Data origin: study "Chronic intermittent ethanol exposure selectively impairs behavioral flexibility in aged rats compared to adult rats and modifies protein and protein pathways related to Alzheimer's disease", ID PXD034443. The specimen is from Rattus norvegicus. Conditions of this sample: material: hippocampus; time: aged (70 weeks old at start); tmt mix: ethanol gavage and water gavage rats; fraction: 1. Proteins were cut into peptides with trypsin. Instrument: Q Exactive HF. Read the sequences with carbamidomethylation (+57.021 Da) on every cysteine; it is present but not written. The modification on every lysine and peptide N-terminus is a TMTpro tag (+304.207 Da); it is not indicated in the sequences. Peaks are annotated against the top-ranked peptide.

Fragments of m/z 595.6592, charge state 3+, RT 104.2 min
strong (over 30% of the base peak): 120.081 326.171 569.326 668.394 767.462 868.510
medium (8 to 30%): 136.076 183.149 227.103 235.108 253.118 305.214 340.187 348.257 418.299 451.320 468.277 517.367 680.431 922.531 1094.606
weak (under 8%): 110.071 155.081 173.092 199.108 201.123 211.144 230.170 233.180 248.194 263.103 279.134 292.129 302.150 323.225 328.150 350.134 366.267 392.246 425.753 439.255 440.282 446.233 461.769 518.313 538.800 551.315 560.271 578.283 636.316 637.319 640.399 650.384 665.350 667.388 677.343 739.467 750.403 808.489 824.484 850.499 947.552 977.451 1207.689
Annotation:
y2+: 253.12
y5+: 578.28
b1+: 468.28
b2+: 569.33
b3+: 668.39
b4+: 767.46
b5+: 868.51
b7+: 1094.61
b8+: 1207.69
y2-H2O+: 235.11
y3-H2O+: 350.13
y5-H2O+: 560.27
b2-H2O+: 551.32
b3-H2O+: 650.38
b5-H2O+: 850.50
b6-H2O+: 947.55
a1+: 440.28
a3+: 640.40
a4+: 739.47
int. LP-CO: 183.15
int. TP: 199.11
int. TV: 201.12
int. LP: 211.14
int. PE: 227.10
int. DF: 263.10
int. PID: 326.17
int. TPE: 328.15
int. PEL: 340.19
int. LPID: 439.26
int. PELPID: 665.35
immonium F: 120.08
immonium Y: 136.08
whole tag: 305.21
Likeliest peptide: YTVVTPELPIDFS
Match confidence: almost certain
Mods: only the fixed ones | Elemental formula: C78[13C]7H130N14[15N]2O25 | Share of listed intensity explained: 73% | Bonds covered: 8 of 12 | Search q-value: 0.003